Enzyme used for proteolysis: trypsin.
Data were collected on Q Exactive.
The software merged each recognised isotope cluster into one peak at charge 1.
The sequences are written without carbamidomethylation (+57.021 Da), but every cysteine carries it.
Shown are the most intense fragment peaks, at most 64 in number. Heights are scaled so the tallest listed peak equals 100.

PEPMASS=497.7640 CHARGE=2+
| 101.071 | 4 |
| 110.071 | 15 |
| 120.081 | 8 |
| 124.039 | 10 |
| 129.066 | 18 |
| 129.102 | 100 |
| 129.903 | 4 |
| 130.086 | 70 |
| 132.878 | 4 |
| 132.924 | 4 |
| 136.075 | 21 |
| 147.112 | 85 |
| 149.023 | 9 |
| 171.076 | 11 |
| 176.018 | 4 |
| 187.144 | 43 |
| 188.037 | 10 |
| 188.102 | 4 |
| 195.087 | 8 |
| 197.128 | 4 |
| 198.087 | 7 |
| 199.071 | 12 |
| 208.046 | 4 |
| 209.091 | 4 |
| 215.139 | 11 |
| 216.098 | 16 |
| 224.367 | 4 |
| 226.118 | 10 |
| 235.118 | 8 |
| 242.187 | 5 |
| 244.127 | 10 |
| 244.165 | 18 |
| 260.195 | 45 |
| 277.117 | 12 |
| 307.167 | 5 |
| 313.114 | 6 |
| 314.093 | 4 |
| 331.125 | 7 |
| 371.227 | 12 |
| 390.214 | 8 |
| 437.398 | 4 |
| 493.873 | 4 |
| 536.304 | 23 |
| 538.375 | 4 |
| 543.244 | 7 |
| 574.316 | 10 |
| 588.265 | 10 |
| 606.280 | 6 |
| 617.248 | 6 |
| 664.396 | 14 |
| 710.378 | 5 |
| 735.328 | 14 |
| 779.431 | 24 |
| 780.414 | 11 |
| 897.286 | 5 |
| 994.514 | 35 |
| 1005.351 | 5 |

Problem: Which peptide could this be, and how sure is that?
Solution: TNDKFEIK
Confidence: 0.99

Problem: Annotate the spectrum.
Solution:
| m/z | ion |
|---|---|
| 147.112 | y1 |
| 260.195 | y2 |
| 536.304 | y4 |
| 664.396 | y5 |
| 779.431 | y6 |
| 390.214 | y6(2+) |
| 216.098 | b2 |
| 331.125 | b3 |
| 606.280 | b5 |
| 735.328 | b6 |
| 129.102 | y1-H2O |
| 130.086 | y1-NH3 |
| 242.187 | y2-H2O |
| 371.227 | y3-H2O |
| 198.087 | b2-H2O |
| 199.071 | b2-NH3 |
| 313.114 | b3-H2O |
| 314.093 | b3-NH3 |
| 188.102 | a2 |
| 994.514 | p |
| 244.127 | int(DK) |
| 277.117 | int(FE) |
| 120.081 | imm(F) |